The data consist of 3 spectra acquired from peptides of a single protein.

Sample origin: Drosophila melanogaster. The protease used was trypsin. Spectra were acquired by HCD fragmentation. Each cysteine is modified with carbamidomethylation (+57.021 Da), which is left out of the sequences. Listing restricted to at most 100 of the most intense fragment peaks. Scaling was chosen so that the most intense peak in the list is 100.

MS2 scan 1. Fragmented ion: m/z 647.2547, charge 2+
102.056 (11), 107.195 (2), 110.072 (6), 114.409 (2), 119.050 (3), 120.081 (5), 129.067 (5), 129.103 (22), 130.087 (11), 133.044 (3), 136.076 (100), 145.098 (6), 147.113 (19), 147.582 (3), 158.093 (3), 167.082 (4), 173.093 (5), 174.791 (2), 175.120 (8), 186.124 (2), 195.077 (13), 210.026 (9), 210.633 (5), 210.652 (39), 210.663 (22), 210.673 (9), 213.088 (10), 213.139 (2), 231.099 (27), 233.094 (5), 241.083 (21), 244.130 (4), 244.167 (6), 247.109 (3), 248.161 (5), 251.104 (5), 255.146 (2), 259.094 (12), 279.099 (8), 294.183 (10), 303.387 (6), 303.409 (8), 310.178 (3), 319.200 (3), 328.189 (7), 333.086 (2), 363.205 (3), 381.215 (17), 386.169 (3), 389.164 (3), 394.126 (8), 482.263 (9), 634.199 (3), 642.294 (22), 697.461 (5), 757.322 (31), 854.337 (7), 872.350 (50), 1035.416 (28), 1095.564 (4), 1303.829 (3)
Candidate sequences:
  EEYDDCTSFK [99%]
Peak annotations: a1 at 102.056; F immonium at 120.081; y1-H2O at 129.103; y1-NH3 at 130.087; C(cam) immonium at 133.044; Y immonium at 136.076; y1 at 147.113; a2 at 231.099; b2-H2O at 241.083; internal YD-CO at 251.104; b2 at 259.094; internal YD at 279.099; y2 at 294.183; y3-H2O at 363.205; y3 at 381.215; internal YDD at 394.126; y4 at 482.263; b5-H2O at 634.199; y5 at 642.294; y6 at 757.322; y7-H2O at 854.337; y7 at 872.350; y8 at 1035.416

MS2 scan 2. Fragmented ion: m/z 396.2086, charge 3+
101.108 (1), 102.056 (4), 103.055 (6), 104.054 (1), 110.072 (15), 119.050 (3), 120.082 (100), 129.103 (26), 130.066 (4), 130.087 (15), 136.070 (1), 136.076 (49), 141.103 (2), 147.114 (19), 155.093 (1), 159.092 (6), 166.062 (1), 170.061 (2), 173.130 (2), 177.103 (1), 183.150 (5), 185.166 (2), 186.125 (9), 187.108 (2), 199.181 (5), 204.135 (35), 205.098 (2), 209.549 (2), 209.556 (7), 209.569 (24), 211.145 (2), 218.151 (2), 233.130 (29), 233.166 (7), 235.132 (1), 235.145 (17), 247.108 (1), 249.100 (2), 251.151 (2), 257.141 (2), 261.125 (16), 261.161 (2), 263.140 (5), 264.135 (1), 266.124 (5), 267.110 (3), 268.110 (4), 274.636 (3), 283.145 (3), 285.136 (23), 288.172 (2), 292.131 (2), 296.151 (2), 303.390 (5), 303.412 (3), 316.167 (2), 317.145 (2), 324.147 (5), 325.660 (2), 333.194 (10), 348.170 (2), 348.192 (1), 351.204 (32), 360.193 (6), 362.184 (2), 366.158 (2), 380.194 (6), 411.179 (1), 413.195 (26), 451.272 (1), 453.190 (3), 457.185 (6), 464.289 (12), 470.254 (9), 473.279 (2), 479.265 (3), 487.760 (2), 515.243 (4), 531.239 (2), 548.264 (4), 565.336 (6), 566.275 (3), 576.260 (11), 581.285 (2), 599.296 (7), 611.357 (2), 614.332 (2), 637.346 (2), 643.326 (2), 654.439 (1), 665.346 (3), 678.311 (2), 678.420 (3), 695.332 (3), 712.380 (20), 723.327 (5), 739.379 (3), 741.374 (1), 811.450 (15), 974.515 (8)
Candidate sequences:
  FHQYFIFGK [99%]
Peak annotations: K immonium at 101.108; H immonium at 110.072; F immonium at 120.082; y1-H2O at 129.103; y1-NH3 at 130.087; Y immonium at 136.076; y1 at 147.114; internal FG-CO at 177.103; y2-H2O at 186.125; y2-NH3 at 187.108; y2 at 204.135; internal FG at 205.098; internal FI-CO at 233.166; a2 at 257.141; internal FI at 261.161; internal QY-CO at 264.135; internal HQ at 266.124; b2 at 285.136; internal QY at 292.131; y3-H2O at 333.194; y3 at 351.204; b3 at 413.195; y4 at 464.289; a4 at 548.264; b4 at 576.260; y5 at 611.357; a5 at 695.332; b5 at 723.327

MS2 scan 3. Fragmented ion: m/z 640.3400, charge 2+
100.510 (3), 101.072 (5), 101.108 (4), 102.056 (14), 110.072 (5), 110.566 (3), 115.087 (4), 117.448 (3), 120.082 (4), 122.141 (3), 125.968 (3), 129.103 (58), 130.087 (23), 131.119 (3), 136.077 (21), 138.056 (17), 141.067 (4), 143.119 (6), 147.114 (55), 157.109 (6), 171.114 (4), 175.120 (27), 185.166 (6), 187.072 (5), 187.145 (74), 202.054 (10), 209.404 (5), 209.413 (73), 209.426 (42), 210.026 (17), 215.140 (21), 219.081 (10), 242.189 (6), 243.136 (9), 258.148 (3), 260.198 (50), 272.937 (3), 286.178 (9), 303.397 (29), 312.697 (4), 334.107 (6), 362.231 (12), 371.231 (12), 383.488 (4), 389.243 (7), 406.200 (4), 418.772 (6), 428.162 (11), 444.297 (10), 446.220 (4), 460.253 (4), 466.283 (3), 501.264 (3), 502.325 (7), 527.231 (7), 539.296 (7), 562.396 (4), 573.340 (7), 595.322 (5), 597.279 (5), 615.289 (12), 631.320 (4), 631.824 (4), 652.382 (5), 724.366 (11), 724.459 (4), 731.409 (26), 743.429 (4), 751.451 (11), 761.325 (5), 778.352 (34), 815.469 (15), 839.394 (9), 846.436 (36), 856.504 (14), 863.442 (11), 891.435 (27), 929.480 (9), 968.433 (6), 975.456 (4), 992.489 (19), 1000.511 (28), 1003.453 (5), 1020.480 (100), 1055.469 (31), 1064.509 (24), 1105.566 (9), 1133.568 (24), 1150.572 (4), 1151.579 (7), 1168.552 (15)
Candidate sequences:
  RNENTYLELK [99%]
Peak annotations: K immonium at 101.108; E immonium at 102.056; y1-H2O at 129.103; y1-NH3 at 130.087; Y immonium at 136.077; y1 at 147.114; y2-H2O at 242.189; y2 at 260.198; y3-H2O at 371.231; y3 at 389.243; internal YLE at 406.200; b7(2+) at 446.220; y4 at 502.325; b5-H2O at 597.279; b5 at 615.289; p-NH3(2+) at 631.824; b6-NH3 at 761.325; b6 at 778.352; a7 at 863.442; b7 at 891.435; y8-NH3 at 992.489; b8-NH3 at 1003.453; b8 at 1020.480; y9-H2O at 1105.566; b9 at 1133.568

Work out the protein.
Synaptic plasticity regulator PANTS (Dmel\CG15908, Q4QPU3).

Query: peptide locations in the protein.
EEYDDCTSFK (33-42), FHQYFIFGK (45-53), RNENTYLELK (126-135).

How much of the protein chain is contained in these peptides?
Sequence coverage is 19% (29 of 156 residues).